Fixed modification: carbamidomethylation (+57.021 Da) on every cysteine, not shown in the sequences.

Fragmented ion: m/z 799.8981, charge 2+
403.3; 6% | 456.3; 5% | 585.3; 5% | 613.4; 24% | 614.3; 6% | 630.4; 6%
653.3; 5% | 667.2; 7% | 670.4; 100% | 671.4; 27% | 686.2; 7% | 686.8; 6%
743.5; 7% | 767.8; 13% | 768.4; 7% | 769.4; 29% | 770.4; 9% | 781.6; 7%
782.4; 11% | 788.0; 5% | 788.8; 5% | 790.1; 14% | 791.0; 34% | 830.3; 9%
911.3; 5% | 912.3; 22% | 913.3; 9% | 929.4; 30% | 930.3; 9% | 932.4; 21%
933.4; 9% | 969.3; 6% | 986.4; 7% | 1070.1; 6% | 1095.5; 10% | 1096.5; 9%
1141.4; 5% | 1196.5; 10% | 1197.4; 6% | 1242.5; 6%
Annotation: 403.3: y3 +QQK, 613.4: y5 +PI, 670.4: y6 +G, 769.4: y7 +V, 932.4: y8 +Y, 1095.5: y9 +Y, 1242.5: y10 +M[Oxidation], 743.5: y12++ +NE, 667.2: b5, 830.3: b6 +Y, 929.4: b7 +V, 986.4: b8 +G, 1196.5: b10 +PI, 653.3: y6-NH3, 911.3: b7-H2O, 912.3: b7-NH3, 969.3: b8-NH3, 791.0: parent-H2O++, 614.3: y5 isotope, 671.4: y6 isotope, 770.4: y7 isotope, 913.3: b7-NH3 isotope, 930.3: b7 isotope, 933.4: y8 isotope, 1096.5: y9 isotope, 1197.4: b10 isotope
Proposed peptide: LNEM[Oxidation]YYVGPIQQK 99%
Chemical formula: C72H111N17O22S
Intensity explained: 81%

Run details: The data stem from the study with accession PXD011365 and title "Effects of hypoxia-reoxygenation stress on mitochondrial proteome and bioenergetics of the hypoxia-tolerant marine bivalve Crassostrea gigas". Source species: Magallana gigas. The sample: material: gill mitochondria; extract: phosphoprotein-enriched mitochondrial proteins. The enzyme used for digestion was trypsin. Fragments were measured at unit resolution, so match them within 0.5 m/z.